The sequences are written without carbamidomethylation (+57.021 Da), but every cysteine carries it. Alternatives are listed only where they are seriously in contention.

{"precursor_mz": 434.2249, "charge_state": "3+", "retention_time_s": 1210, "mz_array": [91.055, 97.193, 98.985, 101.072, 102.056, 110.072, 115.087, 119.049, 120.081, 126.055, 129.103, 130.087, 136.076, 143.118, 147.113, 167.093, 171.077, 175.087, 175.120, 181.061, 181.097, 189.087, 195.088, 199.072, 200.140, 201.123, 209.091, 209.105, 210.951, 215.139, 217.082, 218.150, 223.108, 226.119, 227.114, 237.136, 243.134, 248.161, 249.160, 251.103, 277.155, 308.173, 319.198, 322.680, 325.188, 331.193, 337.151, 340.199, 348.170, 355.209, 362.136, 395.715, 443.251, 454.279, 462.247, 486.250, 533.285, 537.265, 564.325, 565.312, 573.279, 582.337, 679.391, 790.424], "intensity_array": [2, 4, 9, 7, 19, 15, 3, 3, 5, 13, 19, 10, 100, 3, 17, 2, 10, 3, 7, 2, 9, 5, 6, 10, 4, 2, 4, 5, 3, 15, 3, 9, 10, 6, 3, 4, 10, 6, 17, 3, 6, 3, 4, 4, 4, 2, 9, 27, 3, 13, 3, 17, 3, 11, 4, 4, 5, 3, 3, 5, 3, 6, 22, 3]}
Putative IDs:
  ESYLEPQVHAK [confident, 99%]
PTMs: none
Molecular formula: C58H89N15O19
Precursor mass error: +5.3 ppm
Cleavages seen: 7 of 10
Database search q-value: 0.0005
Neutral mass: 1299.653 Da
Order taken from the database: E1-S2, Y3-E5
Peaks accounted for:
101.072 → imm. Q
102.056 → a1+
110.072 → imm. H
129.103 → y1-H2O+
130.087 → y1-NH3+
136.076 → imm. Y
147.113 → y1+
189.087 → a2+
199.072 → b2-H2O+
200.140 → y2-H2O+
201.123 → y2-NH3+
209.105 → internal HA
215.139 → internal LE-CO
217.082 → b2+
218.150 → y2+
223.108 → internal SY-CO
226.119 → internal PQ
237.136 → internal VH
243.134 → internal LE
249.160 → internal YL-CO
251.103 → internal SY
277.155 → internal YL
308.173 → internal VHA
325.188 → internal PQV
340.199 → y6++
355.209 → y3+
362.136 → b3-H2O+
395.715 → y7-H2O++
454.279 → y4+
462.247 → internal PQVH
533.285 → internal PQVHA
565.312 → y5-NH3+
582.337 → y5+
679.391 → y6+
790.424 → y7-H2O+

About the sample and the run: Recorded for this sample: material: dried whole insect powder. Digestion was done with trypsin. Which instrument? Q Exactive HF.